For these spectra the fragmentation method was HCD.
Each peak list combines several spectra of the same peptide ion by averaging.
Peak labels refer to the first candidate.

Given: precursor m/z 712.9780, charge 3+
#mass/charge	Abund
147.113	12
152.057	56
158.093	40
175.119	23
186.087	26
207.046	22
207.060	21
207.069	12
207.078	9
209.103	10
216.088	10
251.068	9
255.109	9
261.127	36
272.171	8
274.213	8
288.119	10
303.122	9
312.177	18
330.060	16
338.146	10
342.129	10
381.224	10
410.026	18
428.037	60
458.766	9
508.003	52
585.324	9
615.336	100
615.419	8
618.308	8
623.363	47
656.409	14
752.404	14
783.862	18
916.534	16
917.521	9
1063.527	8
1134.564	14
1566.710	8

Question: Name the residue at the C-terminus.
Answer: Arginine, i.e. R.

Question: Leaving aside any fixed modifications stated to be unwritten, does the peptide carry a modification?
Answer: Yes, it bears phosphorylation on S11.

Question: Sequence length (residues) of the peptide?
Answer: It contains 19 residues.

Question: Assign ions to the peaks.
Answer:
- 623.363: y_5
- 158.093: a_2
- 186.087: b_2
- 175.119: y_1
- 783.862: y_14-H3PO4^2
- 312.177: y_2
- 752.404: y_6
- 1134.564: y_10-H3PO4
- 288.119: DTA internal
- 255.109: b_3-H2O
- 618.308: y_11-H3PO4^2
- 1063.527: y_9-H3PO4
- 1566.710: y_14-H3PO4

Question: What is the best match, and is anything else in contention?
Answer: NASTVSEDTAS(+79.97)NQEPTLHR
Certainty: 95%

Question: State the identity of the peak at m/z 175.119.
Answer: The peak at m/z 175.119 is y_1: the last residue (R), charge 1+.

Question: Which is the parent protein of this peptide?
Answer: Phenylalanine-specific permease (pheP, P24207), residues 3 to 21.

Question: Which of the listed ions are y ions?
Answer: y1, y2, y5 and y6.

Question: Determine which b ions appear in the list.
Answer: b2.